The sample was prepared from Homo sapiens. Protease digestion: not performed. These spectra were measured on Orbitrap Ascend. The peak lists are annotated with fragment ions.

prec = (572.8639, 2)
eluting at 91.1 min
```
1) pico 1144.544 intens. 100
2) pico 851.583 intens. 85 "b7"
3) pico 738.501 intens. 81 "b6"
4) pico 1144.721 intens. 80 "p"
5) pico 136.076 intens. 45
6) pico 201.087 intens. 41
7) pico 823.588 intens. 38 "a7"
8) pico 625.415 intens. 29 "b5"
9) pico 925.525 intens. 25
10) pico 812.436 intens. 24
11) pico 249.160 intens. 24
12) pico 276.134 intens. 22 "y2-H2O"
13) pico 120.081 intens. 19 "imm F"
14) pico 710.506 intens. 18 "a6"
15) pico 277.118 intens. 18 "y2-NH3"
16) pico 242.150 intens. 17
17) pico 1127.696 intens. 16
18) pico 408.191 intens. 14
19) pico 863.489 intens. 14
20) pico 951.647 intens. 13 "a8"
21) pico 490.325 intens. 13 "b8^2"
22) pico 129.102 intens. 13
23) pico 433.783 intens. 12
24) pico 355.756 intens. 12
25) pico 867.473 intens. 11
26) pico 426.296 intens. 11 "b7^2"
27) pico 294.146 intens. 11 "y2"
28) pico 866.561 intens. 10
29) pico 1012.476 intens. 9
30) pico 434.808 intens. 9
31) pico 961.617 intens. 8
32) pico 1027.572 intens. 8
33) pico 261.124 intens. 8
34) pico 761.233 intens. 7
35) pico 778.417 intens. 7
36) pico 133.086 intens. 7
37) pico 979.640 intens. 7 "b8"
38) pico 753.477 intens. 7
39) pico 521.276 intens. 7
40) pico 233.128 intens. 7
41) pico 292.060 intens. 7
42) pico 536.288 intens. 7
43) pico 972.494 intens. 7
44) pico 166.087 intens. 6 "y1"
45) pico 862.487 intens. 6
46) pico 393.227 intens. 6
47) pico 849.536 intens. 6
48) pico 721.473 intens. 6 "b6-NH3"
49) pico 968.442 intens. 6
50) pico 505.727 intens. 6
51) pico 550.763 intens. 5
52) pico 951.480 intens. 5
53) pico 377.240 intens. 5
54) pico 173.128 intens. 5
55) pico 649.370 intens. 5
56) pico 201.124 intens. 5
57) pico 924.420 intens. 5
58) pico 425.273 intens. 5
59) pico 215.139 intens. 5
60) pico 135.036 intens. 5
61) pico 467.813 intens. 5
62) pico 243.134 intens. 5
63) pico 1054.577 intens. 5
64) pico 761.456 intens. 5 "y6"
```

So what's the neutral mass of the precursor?
That works out to 1143.713 Da: (m/z − 1.00728) × 2.

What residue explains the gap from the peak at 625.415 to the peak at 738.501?
The two peaks differ by 113.086; this matches leucine or isoleucine (L/I), residue mass 113.084.

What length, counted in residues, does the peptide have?
9 amino acid residues.

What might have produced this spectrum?
RKVLQILQF
Estimated confidence: 99%

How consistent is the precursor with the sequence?
The error is +0.4 ppm relative to the theoretical m/z of 572.8637.

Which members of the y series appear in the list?
y1, y2 and y6.

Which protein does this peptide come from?
Neurobeachin-like protein 1 (NBEAL1, Q6ZS30), residues 1241 to 1249.